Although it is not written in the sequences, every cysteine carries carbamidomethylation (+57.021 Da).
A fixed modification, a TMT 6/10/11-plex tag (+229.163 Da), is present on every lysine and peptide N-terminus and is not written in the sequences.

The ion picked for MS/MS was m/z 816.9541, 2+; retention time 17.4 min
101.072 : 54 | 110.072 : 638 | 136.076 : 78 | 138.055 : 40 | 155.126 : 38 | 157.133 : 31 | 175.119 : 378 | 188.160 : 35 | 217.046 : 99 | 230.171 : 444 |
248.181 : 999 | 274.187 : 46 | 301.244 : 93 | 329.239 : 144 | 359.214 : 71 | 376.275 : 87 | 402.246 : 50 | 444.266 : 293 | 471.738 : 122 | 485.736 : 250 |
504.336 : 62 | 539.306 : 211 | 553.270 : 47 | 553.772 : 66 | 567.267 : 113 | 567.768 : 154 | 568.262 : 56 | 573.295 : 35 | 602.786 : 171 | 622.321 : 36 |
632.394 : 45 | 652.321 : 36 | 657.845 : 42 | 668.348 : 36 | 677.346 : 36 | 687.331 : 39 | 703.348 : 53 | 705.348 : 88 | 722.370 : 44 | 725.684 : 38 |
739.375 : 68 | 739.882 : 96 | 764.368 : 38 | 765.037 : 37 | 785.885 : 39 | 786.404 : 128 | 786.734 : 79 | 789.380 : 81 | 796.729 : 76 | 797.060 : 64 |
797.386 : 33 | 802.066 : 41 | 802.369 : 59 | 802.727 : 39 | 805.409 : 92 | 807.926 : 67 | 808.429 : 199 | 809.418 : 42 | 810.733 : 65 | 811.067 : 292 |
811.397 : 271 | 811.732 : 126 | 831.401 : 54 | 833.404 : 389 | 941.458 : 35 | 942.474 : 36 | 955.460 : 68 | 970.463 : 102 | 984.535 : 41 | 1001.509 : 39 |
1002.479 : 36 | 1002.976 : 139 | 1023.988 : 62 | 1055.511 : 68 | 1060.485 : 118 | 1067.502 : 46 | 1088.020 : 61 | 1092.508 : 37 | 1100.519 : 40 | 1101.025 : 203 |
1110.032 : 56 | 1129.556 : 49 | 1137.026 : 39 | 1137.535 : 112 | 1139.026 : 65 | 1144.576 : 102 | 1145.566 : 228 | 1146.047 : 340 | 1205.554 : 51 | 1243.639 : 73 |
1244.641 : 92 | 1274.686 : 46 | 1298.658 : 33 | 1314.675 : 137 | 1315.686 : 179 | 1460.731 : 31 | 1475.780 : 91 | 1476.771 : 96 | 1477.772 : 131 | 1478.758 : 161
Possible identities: {"ESQEQGLQQK": "90%"}
Modified residues: only the fixed ones
Monoisotopic mass: 1631.8884 Da
Matched intensity: 11%
Backbone bonds with an ion: 6 of 9
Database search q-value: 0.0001
Observed mass: 1631.894 Da
Order taken from the database: S2-E4, G6-L7
Labelled peaks: 230.171: intact tag, 808.429: p-NH3++, 376.275: y_1, 359.214: b_1, 504.336: y_2, 101.072: imm. Q, 831.401: b_5, 703.348: b_4, 1129.556: b_8, 1274.686: y_9, 632.394: y_3, 1001.509: b_7

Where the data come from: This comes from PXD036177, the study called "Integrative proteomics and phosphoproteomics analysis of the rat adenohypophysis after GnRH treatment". Taxon: Rattus norvegicus. Protease used: trypsin. Spectra were recorded on Q Exactive HF using HCD fragmentation.